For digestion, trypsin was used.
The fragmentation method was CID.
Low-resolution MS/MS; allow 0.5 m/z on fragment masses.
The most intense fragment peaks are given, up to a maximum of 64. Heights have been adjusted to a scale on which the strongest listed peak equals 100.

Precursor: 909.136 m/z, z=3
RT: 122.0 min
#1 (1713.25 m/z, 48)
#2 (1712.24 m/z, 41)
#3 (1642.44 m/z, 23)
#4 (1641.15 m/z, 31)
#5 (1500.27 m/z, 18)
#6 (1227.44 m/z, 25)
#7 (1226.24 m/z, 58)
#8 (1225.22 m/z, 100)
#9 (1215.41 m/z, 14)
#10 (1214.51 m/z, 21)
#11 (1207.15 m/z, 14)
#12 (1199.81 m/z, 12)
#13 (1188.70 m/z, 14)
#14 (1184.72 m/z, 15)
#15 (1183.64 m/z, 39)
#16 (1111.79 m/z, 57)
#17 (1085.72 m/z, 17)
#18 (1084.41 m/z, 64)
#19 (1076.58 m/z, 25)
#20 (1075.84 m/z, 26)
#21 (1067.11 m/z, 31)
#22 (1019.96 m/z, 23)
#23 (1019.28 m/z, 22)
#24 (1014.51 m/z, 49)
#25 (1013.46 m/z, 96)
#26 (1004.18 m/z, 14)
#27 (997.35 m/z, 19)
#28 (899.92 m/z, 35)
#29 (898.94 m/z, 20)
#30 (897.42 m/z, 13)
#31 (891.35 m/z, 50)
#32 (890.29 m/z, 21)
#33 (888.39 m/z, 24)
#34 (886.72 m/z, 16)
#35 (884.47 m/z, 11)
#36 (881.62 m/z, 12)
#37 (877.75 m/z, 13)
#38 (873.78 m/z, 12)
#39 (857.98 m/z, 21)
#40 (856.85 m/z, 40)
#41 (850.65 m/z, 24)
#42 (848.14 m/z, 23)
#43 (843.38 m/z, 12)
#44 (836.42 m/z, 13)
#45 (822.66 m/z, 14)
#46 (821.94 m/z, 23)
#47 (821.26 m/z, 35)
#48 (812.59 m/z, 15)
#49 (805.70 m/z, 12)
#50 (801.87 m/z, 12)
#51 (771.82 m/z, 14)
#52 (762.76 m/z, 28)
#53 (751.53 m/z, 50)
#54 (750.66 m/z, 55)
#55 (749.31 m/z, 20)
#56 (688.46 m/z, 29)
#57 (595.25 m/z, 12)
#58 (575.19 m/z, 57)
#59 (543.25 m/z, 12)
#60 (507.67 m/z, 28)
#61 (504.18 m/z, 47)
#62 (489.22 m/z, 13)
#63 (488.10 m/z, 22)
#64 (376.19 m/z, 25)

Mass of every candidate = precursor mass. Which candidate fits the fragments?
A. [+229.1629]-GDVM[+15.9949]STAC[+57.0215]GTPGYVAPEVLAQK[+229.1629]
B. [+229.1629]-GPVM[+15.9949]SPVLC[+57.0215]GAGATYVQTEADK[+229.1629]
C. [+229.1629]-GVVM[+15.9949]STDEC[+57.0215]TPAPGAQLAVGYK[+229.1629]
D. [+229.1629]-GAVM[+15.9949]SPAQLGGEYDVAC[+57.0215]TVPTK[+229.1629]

A = [+229.1629]-GDVM[+15.9949]STAC[+57.0215]GTPGYVAPEVLAQK[+229.1629]. Number of matched b and y ions: 15 for A, 3 for B, 4 for C and 3 for D.

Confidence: fairly high
Annotated peaks:
1225.22 → b10+
1013.46 → y7+
1084.41 → y8+
1226.24 → b10+ iso1
1111.79 → b20++
575.19 → y3+
750.66 → y12++
1014.51 → y7+ iso1
504.18 → y2+
856.85 → b15++
1183.64 → y9+
821.26 → b14++
1067.11 → b19-H2O++ or b8+
688.46 → y4+
762.76 → b13-H2O++
1075.84 → b19++
376.19 → y1+
1019.96 → b18++
1184.72 → y9+ iso1
771.82 → b13++
836.42 → b6+
801.87 → y13++